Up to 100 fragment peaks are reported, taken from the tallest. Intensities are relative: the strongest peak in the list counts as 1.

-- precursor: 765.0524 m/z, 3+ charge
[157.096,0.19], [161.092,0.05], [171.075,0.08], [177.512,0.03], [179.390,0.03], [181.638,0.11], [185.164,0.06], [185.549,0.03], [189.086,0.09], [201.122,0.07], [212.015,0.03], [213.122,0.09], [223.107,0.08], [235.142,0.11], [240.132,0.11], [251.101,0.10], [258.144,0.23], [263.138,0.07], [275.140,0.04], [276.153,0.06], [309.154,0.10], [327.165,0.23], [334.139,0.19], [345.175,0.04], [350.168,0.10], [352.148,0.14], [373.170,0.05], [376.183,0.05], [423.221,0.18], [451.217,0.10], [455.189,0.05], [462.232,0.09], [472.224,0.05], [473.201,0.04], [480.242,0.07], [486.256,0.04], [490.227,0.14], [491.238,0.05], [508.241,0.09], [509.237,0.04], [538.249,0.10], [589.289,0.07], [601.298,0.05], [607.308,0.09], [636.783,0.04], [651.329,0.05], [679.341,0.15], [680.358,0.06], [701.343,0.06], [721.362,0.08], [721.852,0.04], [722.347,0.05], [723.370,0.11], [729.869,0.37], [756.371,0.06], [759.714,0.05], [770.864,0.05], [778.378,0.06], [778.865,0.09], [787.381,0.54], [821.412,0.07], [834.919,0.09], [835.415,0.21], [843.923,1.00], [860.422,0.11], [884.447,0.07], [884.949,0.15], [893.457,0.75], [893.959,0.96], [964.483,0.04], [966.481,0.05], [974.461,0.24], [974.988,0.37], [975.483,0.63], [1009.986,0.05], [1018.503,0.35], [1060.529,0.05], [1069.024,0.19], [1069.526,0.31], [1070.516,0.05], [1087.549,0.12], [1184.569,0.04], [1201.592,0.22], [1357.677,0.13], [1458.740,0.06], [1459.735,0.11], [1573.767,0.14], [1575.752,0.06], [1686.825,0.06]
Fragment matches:
b_2 157.096
internal TS-CO 161.092
internal TS-H2O 171.075
internal TS 189.086
internal VT 201.122
internal SY-CO 223.107
internal YV-CO 235.142
b_3-H2O 240.132
internal SY 251.101
b_3 258.144
internal YV 263.138
y_2 276.153
b_4-H2O 327.165
internal TSY-H2O 334.139
b_4 345.175
internal SYV 350.168
internal TSY 352.148
internal DTGV 373.170
y_3 423.221
internal VTSY 451.217
a_5 480.242
b_5-H2O 490.227
b_5 508.241
y_4 538.249
b_6-H2O 589.289
y_9^2 601.298
b_6 607.308
y_11^2 679.341
y_12-NH3^2 721.362
y_5 723.370
y_12^2 729.869
y_13-H2O^2 778.378
y_13-NH3^2 778.865
y_13^2 787.381
y_14-H2O^2 834.919
b_8 835.415
y_14^2 843.923
y_6 860.422
y_15-H2O^2 884.447
y_15-NH3^2 884.949
y_15^2 893.457
y_15^2 13C 893.959
y_16-NH3^2 966.481
y_7 974.461
y_16^2 974.988
b_10-H2O 975.483
y_17-NH3^2 1009.986
y_17^2 1018.503
y_18^2 1069.024
y_8-H2O 1069.526
y_8-NH3 1070.516
y_8 1087.549
y_9-NH3 1184.569
y_9 1201.592
y_11 1357.677
y_12 1458.740
y_12 13C 1459.735
y_13 1573.767
y_14 1686.825
Candidates, best first:
* GVTSYVIDTGVNINHK[+57.0215]DFEK, fairly confident
PTMs: carbamidomethylation on K16
Error: -1.4 ppm
Cleavages seen: 16 of 19
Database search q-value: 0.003
Protein match: Cerevisin (PRB1, P09232)
Measured neutral mass: 2292.135 Da

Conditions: Derived from Saccharomyces cerevisiae. Sample details: strain: BY4741; material: isolated vacuoles; genotype: vps35 deletion; time: stationary phase. Protease for the digest: trypsin. Fragmentation by HCD; spectra measured on Orbitrap Eclipse.